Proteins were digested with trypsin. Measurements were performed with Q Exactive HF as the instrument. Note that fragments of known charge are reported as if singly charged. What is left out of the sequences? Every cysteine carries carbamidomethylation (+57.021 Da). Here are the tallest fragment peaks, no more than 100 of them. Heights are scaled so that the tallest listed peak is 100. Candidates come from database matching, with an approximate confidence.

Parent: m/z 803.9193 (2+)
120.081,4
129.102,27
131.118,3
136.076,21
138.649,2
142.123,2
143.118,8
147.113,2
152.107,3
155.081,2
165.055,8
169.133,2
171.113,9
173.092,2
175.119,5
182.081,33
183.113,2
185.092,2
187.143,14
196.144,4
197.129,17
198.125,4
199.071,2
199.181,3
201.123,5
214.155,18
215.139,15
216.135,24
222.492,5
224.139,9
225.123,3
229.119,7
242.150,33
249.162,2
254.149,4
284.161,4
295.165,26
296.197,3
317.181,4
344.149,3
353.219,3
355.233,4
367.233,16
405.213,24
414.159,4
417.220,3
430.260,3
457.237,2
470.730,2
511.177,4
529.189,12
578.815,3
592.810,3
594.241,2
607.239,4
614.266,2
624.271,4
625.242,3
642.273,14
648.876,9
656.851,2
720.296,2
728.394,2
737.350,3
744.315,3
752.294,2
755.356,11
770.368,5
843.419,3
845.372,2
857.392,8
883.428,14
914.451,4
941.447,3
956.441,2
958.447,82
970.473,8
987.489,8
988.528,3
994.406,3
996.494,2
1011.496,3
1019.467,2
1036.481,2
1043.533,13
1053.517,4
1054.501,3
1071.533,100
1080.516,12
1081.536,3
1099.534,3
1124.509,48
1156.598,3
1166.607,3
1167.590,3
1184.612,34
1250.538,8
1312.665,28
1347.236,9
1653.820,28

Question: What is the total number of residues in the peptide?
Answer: It has 14 residues.

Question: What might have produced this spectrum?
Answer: LTSKPSNDDLLQLY
P(correct): 0.99

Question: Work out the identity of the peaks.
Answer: 136.076 (imm. Y) | 182.081 (y1) | 185.092 (internal PS) | 187.143 (a2) | 197.129 (b2-H2O) | 198.125 (internal SK-H2O) | 201.123 (internal DL-CO) | 214.155 (internal LQ-CO) | 215.139 (b2) | 216.135 (internal SK) | 229.119 (internal DL) | 242.150 (internal LQ) | 284.161 (b3-H2O) | 295.165 (y2) | 317.181 (internal TSK) | 355.233 (internal LLQ) | 405.213 (y3-H2O) | 414.159 (internal PSND) | 430.260 (b4) | 529.189 (internal PSNDD) | 592.810 (b11++) | 642.273 (internal PSNDDL) | 728.394 (b7) | 843.419 (b8) | 958.447 (b9) | 1043.533 (a10) | 1053.517 (b10-H2O) | 1054.501 (b10-NH3) | 1071.533 (b10) | 1080.516 (y9) | 1166.607 (b11-H2O) | 1167.590 (b11-NH3) | 1184.612 (b11) | 1312.665 (b12)

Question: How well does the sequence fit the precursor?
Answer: The m/z should be 803.9198 in theory, so the error is -0.6 ppm.

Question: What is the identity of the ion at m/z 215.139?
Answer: m/z 215.139 is labelled b2, which refers to the first 2 residues (LT), charge 1+.